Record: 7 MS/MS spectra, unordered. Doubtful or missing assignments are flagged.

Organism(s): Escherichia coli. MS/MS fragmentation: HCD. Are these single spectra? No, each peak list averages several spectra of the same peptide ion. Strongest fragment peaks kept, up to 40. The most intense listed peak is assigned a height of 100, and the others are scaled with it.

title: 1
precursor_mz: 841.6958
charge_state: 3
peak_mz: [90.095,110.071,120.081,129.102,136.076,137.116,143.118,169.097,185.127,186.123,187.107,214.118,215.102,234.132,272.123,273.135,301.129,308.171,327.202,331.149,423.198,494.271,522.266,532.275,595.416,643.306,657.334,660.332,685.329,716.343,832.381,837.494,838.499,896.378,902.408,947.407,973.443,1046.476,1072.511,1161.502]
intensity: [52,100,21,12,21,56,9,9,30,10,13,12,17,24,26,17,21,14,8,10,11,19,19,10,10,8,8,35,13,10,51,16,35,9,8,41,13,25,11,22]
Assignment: VDGLHYFSDNK[Oxidation]DVDGDQTYM[Oxidation]R[Oxidation]
Confidence in the match: high
Next best: nothing close
Order not fixed by the main ion series: V1-D2, L4-H5, F7-R21
Fragment ions: b2 (215.10); b3 (272.12); b5 (522.27); b6 (685.33); a2 (187.11); a5 (494.27); a6 (657.33); int(GLH) (308.17); int(DGLH) (423.20); imm(H) (110.07); imm(F) (120.08); imm(Y) (136.08)

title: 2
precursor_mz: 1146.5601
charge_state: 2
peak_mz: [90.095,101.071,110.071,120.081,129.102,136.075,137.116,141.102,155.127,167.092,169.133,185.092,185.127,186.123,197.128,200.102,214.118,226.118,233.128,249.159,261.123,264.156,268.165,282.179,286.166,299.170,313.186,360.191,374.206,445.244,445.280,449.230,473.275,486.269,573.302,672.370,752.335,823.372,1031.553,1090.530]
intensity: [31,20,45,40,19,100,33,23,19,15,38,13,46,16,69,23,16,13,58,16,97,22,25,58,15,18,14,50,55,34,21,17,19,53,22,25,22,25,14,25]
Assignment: VPYIAQVMNDAPAVASTDYMK[Label:13C(6)15N(2)]
Confidence in the match: very high
Next best: nothing close
Order not fixed by the main ion series: V1-P2, A5-Q6, V7-A11, P12-V14, S16-D18
Fragment ions: y1 (155.13); y2 (286.17); y3 (449.23); y6 (752.34); y7 (823.37); y10 (1090.53); b2 (197.13); b3 (360.19); b4 (473.28); b6 (672.37); y1-H2O (137.12); a2 (169.13); a4 (445.28); int(PAV) (268.17); int(AQV) (299.17); int(IAQ) (313.19); int(PYI) (374.21); int(PYIA) (445.24); int(PYIAQ) (573.30); imm(Q) (101.07); imm(Y) (136.08)

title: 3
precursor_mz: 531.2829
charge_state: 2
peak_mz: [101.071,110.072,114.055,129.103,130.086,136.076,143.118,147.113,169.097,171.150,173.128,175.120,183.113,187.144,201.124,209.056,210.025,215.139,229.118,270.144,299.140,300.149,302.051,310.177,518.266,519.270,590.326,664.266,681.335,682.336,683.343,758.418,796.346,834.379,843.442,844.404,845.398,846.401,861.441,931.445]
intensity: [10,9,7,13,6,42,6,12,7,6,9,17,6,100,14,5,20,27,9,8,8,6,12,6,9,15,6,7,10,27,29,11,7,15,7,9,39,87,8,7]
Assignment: LSS[Oxidation]PATLNSR
Confidence in the match: high
Next best: nothing close
Order not fixed by the main ion series: L1-S2, P4-A5, T6-S9
Fragment ions: y1 (175.12); y5 (590.33); y7 (758.42); y8 (861.44); b2 (201.12); y8-H2O (843.44); y8-NH3 (844.40); y9-NH3 (931.45); b2-H2O (183.11); a2 (173.13)

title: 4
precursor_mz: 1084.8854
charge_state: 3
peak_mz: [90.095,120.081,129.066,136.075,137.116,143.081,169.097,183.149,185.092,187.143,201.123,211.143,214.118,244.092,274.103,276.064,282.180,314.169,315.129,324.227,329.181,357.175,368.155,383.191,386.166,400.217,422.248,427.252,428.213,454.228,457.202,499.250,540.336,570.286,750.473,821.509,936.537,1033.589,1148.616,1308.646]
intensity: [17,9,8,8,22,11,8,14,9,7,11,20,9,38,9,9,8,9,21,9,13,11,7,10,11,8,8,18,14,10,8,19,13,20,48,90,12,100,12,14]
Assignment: AGDIAAAIGLK[Carbamidomethyl]DVTT[Carbamidomethyl]GDTLC[Carbamidomethyl]DPDAPIILER[Carbamidomethyl]
Confidence in the match: very low
Next best: AGDIAAAIGLKDVTT[Carbamidomethyl]GDTLC[Carbamidomethyl]DPDAPIILE[Carbamidomethyl]R[Carbamidomethyl] [very low]; AGDIAAAIGLKDVTT[Carbamidomethyl]GDTLC[Carbamidomethyl]D[Carbamidomethyl]PDAPIILER[Carbamidomethyl] [very low]; AGDIAAAIGLKDVTT[Carbamidomethyl]GDTLC[Carbamidomethyl]DPD[Carbamidomethyl]APIILER[Carbamidomethyl] [very low]
These differ only in where the modification sits.
Fragment ions, assuming the first: b2 (129.07); b3 (244.09); b4 (357.18); b5 (428.21); b6 (499.25); b7 (570.29); a4 (329.18); a5 (400.22)

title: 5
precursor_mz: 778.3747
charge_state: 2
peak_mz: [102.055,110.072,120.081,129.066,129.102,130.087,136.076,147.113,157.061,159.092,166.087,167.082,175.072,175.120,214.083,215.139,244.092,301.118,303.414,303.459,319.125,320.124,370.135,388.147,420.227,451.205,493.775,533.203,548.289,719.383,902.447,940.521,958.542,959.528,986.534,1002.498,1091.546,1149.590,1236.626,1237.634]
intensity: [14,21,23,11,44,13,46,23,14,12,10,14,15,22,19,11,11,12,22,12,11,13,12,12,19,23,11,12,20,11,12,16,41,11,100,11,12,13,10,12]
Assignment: SSGSSY[Nitrosyl]PSLLQC[Carbamidomethyl]LK
Confidence in the match: high
Next best: nothing close
Order not fixed by the main ion series: G3-S4, S5-Y6, P7-L10, C12-L13
Fragment ions: y1 (147.11); y3 (420.23); y4 (548.29); y8 (958.54); y10 (1237.63); b2 (175.07); b4 (319.13); y1-H2O (129.10); y1-NH3 (130.09); y8-H2O (940.52); b2-H2O (157.06); b3-H2O (214.08); b4-H2O (301.12); b5-H2O (388.15); imm(Y) (136.08)

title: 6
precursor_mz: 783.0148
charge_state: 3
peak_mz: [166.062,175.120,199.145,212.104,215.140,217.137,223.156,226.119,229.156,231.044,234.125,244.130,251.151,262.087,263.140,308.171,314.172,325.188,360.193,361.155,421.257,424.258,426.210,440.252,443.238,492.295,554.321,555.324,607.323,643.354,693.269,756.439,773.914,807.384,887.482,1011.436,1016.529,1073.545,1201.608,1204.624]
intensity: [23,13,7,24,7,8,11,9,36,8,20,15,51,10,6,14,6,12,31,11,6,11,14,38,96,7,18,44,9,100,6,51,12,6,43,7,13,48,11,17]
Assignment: IHGLADC[Glutathione]MQGEMISLPGNR
Confidence in the match: very high
Next best: nothing close
Order not fixed by the main ion series: I1-H2, C7-M8, S14-L15, P16-N18
Fragment ions: y1 (175.12); y4 (443.24); y6 (643.35); y7 (756.44); y8 (887.48); y9 (1016.53); y10 (1073.55); y11 (1201.61); b2 (251.15); b3 (308.17); b4 (421.26); b5 (492.30); b6 (607.32); y4-NH3 (426.21); y16-H2O 2+ (1011.44); a2 (223.16)

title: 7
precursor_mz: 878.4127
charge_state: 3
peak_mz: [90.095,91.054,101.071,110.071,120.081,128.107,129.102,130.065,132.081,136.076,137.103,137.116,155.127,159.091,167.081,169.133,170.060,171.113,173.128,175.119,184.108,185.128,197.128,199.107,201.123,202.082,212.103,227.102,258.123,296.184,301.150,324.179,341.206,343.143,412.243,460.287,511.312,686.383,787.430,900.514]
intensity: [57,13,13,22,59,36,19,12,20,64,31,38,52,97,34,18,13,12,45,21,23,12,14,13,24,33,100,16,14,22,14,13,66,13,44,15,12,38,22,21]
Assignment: VTPNM[Carbamidomethyl]STWR[Carbamidomethyl]PC[Carbamidomethyl]DQVE[Carbamidomethyl]SAVAWK
Confidence in the match: very low
Next best: VTPNM[Carbamidomethyl]STWR[Carbamidomethyl]PC[Carbamidomethyl]D[Carbamidomethyl]QVESAVAWK [very low]
These differ only in where the modification sits.
Fragment ions, assuming the first: b2 (201.12); y1-H2O (129.10); a2 (173.13); imm(Q) (101.07); imm(W) (159.09)